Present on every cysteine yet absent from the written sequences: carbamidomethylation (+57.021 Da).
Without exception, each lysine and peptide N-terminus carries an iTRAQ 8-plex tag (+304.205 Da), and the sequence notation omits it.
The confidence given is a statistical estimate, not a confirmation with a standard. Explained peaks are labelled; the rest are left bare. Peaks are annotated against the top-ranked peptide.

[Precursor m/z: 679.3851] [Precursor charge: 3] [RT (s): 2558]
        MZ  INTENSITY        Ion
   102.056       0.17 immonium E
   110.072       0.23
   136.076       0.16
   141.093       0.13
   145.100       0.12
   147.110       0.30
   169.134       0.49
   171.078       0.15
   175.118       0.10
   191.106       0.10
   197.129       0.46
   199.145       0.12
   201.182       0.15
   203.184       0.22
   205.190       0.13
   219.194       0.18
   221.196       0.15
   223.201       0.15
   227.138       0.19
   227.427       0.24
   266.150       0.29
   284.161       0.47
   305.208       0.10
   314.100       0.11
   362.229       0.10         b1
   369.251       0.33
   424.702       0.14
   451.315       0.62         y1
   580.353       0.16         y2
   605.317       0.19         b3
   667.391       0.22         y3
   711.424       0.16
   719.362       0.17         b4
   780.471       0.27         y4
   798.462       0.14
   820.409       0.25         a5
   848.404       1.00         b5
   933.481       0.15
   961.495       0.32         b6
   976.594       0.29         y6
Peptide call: GNENEIVPVLSEK
P(correct): 99%
Modified residues: only the fixed ones; Calculated mass: 2035.1411 Da; Error: -3.7 ppm; Matched intensity: 40%; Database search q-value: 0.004

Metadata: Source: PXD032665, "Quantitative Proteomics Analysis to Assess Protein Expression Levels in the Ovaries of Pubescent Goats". Species sampled: Capra hircus. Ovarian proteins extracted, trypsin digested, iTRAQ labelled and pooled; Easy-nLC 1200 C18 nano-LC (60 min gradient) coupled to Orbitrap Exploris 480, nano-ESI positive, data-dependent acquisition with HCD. The protease here was trypsin.